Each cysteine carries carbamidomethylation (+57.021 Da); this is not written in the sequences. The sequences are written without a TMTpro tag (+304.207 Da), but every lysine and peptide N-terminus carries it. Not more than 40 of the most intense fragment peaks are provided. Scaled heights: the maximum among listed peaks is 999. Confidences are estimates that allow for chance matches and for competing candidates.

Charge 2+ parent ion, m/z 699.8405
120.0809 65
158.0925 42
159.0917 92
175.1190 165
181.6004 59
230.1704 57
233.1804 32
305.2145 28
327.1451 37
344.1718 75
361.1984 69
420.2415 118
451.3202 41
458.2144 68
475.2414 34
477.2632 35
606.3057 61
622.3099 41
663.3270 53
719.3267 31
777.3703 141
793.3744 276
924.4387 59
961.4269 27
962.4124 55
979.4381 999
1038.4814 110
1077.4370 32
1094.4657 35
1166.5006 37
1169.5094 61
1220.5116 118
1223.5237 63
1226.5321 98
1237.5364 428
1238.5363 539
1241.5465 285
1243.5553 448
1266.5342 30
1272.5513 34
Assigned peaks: 175.12 y1, 361.20 y2, 475.24 y3, 622.31 y4, 793.37 y6, 979.44 y8, 420.24 b1, 477.26 b2, 606.31 b3, 663.33 b4, 777.37 b5, 924.44 b6, 1038.48 b7, 158.09 y1-NH3, 344.17 y2-NH3, 458.21 y3-NH3, 719.33 y5-NH3, 961.43 y8-H2O, 962.41 y8-NH3, 120.08 imm F, 159.09 imm W, 305.21 cleaved tag
Putative peptide: DGEGNFNWR
Confidence in the match: 0.99
Modified residues: only the fixed ones; Precursor mass error: +1.1 ppm; Intensity explained: 52%; Backbone bonds with an ion: 8 of 8; Neutral mass: 1397.666 Da; Termini: one end was not made by the enzyme; Order taken from the database: none

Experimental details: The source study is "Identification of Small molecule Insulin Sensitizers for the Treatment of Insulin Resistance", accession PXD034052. Species of origin: Mus musculus. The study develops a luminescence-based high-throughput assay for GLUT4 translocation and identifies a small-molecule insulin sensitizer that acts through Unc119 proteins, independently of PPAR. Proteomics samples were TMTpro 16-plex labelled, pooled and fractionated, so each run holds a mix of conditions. Sample details: multiplex: pooled TMTpro-16plex channels of mixed experimental conditions. enzyme=trypsin. The fragmentation method was HCD, and the measurements were made on Orbitrap Eclipse.